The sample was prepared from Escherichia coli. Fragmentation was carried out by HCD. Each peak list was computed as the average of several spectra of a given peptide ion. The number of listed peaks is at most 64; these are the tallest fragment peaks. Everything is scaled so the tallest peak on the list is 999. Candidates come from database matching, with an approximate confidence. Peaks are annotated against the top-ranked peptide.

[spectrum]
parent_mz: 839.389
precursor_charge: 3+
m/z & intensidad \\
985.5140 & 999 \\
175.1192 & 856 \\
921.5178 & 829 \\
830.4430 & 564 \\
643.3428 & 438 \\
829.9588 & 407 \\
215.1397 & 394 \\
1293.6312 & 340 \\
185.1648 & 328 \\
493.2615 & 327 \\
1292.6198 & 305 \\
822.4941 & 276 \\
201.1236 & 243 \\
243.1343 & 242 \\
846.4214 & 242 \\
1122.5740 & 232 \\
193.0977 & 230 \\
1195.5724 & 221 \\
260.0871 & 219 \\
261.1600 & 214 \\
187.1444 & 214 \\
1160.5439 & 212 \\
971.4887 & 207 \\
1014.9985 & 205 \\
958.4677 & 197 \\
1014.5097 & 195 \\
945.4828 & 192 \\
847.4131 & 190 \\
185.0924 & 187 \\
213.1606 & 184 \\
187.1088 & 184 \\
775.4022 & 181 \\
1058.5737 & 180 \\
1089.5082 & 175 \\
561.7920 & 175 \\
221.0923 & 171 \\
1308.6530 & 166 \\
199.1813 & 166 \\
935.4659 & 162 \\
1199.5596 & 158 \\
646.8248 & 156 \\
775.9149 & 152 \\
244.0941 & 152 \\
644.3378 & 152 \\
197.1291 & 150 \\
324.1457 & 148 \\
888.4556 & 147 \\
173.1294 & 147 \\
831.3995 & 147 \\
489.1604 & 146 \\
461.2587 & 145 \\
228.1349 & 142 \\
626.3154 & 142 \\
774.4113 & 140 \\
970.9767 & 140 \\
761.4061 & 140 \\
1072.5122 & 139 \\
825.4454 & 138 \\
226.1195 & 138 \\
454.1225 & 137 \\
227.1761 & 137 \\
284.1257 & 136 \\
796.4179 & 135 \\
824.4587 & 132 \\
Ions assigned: 175.1192 y1 +R; 888.4556 y8; 985.5140 y9 +P; 493.2615 y9++; 1122.5740 y10 +H; 561.7920 y10++; 1308.6530 y11 +W; 796.4179 y14++ +ALV; 935.4659 y16++ +DY; 970.9767 y17++ +A; 1014.5097 y18++ +S; 260.0871 b3 +SGD; 489.1604 b5 +ND; 824.4587 y8-CH4SO; 921.5178 y9-CH4SO; 461.2587 y9-CH4SO++; 1058.5737 y10-CH4SO; 971.4887 y17++ 13C; 1014.9985 y18++ 13C
Hits:
  SGDNDSADYALVWHPPVEM[Oxidation]LAGR [probable]
Modifications: oxidation on M19
Elemental formula: C109H162N30O37S
Share of listed intensity explained: 37%
Source protein: Glyoxylate/hydroxypyruvate reductase A (ghrA, P75913)
Protein positions: 33-55
Stretches of unproven order: S1-D3, N4-D5, D8-Y9, A10-V12, P16-G22